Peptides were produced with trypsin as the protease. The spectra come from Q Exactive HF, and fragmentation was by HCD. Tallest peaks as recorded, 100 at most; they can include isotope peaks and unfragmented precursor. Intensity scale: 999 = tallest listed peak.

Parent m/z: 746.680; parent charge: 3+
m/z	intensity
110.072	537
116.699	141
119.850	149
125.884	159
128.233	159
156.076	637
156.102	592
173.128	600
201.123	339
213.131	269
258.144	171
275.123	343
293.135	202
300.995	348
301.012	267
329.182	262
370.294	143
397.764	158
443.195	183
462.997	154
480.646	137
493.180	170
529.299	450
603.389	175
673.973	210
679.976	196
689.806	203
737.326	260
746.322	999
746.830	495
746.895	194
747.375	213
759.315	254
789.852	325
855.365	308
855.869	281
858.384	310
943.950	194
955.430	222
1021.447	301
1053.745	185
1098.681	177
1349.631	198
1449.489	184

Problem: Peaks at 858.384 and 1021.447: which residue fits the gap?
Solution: The spacing comes out at 163.063. That corresponds to tyrosine (Y), residue mass 163.063.

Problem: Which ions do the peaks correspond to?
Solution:
* 156.076 = y1
* 293.135 = y2
* 759.315 = y6
* 858.384 = y7
* 1021.447 = y8
* 689.806 = y12^2
* 789.852 = y14^2
* 855.365 = y15^2
* 955.430 = y16^2
* 679.976 = y17^3
* 201.123 = b2
* 329.182 = b3
* 529.299 = b4
* 275.123 = y2-18
* 173.128 = a2
* 110.072 = imm(H)
* 855.869 = y15^2+i

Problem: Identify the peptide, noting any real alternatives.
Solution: SLQK(+72.02)MAESGNVYVHDVDHH (90%)